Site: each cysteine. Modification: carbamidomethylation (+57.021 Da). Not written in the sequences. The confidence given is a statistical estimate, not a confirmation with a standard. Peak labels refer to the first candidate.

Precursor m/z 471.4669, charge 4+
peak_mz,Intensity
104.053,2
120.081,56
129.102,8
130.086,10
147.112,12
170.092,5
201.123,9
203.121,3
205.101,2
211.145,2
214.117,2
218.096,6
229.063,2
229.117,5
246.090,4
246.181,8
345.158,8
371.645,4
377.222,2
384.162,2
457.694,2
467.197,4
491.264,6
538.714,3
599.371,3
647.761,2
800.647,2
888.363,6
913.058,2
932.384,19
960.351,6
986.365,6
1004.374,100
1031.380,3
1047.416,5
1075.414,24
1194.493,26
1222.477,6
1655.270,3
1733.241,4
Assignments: 104.05 is immonium M, 120.08 is immonium F, 129.10 is y1-H2O, 130.09 is y1-NH3, 147.11 is y1, 214.12 is int(VN), 218.10 is int(NM-CO), 246.09 is int(NM), 246.18 is y2, 345.16 is b3-H2O, 377.22 is y3, 491.26 is y4, 986.37 is b8-H2O, 1004.37 is b8, 1047.42 is a9, 1075.41 is b9, 1194.49 is a10, 1222.48 is b10
Putative peptide: FTNLNNFDAFAVNMVK and a calcium ion in place of two protons (+37.947 Da), position not fixed by the fragments
ID confidence: uncertain, 40%
Neutral mass: 1881.838 Da

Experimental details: The sample: material: cell pellet. The proteins were cleaved with trypsin. Mass spectrometer: Q Exactive.